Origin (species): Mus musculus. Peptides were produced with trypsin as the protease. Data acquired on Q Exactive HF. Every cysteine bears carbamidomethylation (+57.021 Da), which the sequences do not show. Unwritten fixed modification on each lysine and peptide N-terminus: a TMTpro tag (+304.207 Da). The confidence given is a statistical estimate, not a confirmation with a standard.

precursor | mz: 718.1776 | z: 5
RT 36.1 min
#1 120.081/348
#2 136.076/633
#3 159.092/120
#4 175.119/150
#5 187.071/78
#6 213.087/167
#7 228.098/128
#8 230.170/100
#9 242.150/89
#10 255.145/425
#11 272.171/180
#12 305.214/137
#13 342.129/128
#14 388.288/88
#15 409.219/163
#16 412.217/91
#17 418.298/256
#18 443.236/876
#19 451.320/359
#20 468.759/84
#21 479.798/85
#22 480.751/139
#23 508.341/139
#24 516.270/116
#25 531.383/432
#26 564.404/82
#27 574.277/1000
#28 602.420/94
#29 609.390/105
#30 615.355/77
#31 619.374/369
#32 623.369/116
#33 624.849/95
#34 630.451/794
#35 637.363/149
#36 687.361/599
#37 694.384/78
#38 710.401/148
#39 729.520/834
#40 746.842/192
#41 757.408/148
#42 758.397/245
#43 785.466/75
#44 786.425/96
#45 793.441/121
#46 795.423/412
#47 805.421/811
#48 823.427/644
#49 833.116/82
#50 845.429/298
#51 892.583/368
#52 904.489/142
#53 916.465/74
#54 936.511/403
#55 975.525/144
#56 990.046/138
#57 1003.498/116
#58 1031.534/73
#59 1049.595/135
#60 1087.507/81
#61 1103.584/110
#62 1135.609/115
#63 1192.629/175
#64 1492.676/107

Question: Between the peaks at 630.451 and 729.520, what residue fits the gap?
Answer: gap=99.069; residue=valine (V); residue mass=99.068

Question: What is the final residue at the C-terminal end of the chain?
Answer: The residue is arginine (R).

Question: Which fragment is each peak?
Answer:
175.12 → y1 +R
272.17 → y2 +P
443.24 → y4 +GN
574.28 → y5 +M
687.36 → y6 +I
758.40 → y7 +A
845.43 → y8 +S
916.47 → y9 +A
1003.50 → y10 +S
418.30 → b1 +L
531.38 → b2 +L
630.45 → b3 +V
729.52 → b4 +V
892.58 → b5 +Y
785.47 → b10++
990.05 → b13++ +FFD
1135.61 → b16++ +SFG
757.41 → b16+++
1192.63 → b17++ +N
795.42 → b17+++
833.12 → b18+++ +L
255.15 → y2-NH3
120.08 → Imm-F
136.08 → Imm-Y
159.09 → Imm-W
305.21 → tag ion

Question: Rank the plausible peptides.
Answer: {"LLVVYPWTHRFFDSFGNLSSASAIMGNPR": "99%"}